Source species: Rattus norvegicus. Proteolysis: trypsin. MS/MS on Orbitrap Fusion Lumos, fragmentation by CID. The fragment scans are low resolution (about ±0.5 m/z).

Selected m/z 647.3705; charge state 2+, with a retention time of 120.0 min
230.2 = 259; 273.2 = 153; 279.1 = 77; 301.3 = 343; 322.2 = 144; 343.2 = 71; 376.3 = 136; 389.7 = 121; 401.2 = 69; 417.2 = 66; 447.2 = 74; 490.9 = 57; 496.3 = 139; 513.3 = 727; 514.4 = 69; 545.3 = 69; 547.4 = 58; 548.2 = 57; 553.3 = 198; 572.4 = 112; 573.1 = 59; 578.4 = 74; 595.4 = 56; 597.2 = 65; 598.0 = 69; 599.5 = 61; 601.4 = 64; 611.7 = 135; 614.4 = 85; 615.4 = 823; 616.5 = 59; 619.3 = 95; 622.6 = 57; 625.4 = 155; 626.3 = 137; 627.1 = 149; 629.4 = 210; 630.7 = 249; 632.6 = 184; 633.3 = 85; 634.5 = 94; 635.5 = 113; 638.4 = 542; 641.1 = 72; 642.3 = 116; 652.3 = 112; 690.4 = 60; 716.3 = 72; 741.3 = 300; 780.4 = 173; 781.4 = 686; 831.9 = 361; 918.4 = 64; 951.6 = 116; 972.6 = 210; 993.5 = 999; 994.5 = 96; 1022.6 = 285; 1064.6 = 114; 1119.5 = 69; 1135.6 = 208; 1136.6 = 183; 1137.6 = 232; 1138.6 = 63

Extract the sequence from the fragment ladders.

Taking the precursor at m/z 647.3705 with its charge of 2+, we get a neutral mass of 1292.726 Da.

In the y series, reading runs from the C-terminus and begins at water plus a proton (19.018):
y ion 343.2: +324.2 = an open gap
y ion 553.3: +210.1 = maybe L/I + P; order not shown
y ion 652.3: +99.0 = V
y ion 781.4: +129.1 = E
y ion 993.5: +212.1 = maybe D + P, or L/I + V; order not shown
Intact peptide (MH+) less the final y ion: 300.2 = A with the terminal +229.16

Starting from a proton (1.007), the b series reads from the N-terminus:
b1 301.3: +300.3 = A with the terminal +229.16
b3 513.3: +212.0 = maybe D + P, or L/I + V; order not shown
b4 642.3: +129.0 = E
b5 741.3: +99.0 = V
b7 951.6: +210.3 = maybe L/I + P; order not shown
b8 1022.6: +71.0 = A
b9 1119.5: +96.9 = P
Final b -> MH+ less water: 156.2 = R

Result: [TMT6plex]-A[212.0]EV[210.3]APR, incomplete where a mass is shown.

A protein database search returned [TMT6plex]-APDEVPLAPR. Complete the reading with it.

212.0: PD, 212.080 by calculation
210.3: PL, 210.137 by calculation
Total: 1292.729 Da calculated, 1292.726 Da from the precursor.

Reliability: 99%
Annotated peaks:
- 273.2: a1
- 301.3: b1
- 343.2: y3
- 513.3: b3
- 514.4: b3 13C
- 553.3: y5
- 614.4: a4
- 638.4: precursor-H2O^2+
- 642.3: b4
- 652.3: y6
- 741.3: b5
- 781.4: y7
- 951.6: b7
- 993.5: y9
- 994.5: y9 13C
- 1022.6: b8
- 1119.5: b9